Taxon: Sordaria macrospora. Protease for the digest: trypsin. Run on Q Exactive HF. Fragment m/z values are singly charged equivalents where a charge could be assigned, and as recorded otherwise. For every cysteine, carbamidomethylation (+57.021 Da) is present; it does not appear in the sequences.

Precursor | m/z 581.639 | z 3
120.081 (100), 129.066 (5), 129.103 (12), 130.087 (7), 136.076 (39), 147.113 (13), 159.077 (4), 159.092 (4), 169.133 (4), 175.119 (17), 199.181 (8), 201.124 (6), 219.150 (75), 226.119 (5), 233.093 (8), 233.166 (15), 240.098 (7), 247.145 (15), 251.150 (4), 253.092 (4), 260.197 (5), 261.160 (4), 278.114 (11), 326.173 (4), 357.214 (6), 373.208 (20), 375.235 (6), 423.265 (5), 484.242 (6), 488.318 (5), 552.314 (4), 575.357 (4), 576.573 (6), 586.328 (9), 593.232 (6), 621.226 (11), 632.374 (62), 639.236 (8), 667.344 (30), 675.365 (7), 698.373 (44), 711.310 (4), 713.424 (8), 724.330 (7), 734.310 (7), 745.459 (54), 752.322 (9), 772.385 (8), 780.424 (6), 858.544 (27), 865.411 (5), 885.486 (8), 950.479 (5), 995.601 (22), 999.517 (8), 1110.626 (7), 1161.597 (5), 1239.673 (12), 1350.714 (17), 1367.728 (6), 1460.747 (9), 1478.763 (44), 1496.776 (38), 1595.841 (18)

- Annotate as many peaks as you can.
  120.081 Imm-F, 175.119 y_1, 201.124 SL internal, 219.150 a_2, 247.145 b_2, 251.150 HL internal, 253.092 DH internal, 375.235 y_3, 488.318 y_4, 575.357 y_5, 632.374 y_6, 675.365 y_12-H2O²⁺, 745.459 y_7, 858.544 y_8, 995.601 y_9, 1110.626 y_10, 1239.673 y_11, 1350.714 y_12-NH3, 1367.728 y_12, 1478.763 y_13-H2O, 1496.776 y_13, 1595.841 y_14

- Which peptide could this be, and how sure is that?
  FVEQEDHLIGSLTVR (confidence 0.99)